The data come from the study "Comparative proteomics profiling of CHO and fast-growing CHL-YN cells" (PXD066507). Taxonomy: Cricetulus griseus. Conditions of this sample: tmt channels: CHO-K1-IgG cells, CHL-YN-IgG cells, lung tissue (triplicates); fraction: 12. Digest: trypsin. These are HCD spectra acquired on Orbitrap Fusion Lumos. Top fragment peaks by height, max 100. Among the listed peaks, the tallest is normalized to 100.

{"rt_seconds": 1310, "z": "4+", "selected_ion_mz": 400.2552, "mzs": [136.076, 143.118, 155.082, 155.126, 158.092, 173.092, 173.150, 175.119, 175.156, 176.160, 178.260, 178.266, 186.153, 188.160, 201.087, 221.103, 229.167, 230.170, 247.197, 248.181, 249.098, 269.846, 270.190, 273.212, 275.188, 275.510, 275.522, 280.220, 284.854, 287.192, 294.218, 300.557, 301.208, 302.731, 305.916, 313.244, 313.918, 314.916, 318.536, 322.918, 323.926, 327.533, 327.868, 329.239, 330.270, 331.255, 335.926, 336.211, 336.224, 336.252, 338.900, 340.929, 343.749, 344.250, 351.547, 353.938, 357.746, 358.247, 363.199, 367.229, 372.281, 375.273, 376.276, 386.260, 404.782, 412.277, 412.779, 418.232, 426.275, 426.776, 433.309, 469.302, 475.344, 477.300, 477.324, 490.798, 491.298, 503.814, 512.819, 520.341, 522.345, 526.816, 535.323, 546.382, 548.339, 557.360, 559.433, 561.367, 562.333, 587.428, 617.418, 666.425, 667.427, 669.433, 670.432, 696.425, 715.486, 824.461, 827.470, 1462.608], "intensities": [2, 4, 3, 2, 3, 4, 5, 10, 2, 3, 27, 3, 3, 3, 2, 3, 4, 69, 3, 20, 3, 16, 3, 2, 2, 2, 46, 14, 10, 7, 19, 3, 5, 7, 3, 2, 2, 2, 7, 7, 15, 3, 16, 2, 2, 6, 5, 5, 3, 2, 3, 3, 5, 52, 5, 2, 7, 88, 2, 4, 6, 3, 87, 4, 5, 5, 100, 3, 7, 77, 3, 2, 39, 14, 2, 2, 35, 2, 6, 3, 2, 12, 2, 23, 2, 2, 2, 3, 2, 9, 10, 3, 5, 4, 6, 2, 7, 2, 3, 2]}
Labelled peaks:
  376.28 y1 +K[TMT6plex]
  475.34 y2 +V
  546.38 y3 +A
  617.42 y4 +A
  587.43 b1 +[TMT6plex]-K[TMT6plex]
  294.22 b1(2+)
  715.49 b2 +Q
  358.25 b2(2+)
  426.78 b3(2+) +H
  284.85 b3(3+)
  491.30 b4(2+) +E
  327.87 b4(3+)
  526.82 b5(2+) +A
  351.55 b5(3+)
  562.33 b6(2+) +A
  559.43 a1
  173.09 internal-EA-CO
  201.09 internal-EA
  230.17 tag ion
Peptide call: [TMT6plex]-K[TMT6plex]QHEAAVK[TMT6plex] (prob. 0.99)
Formula: C63[13C]12H127N16[15N]3O18 | Mass error: -0.2 ppm | Explained intensity: 48% | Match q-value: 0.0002 | Neutral mass: 1596.992 Da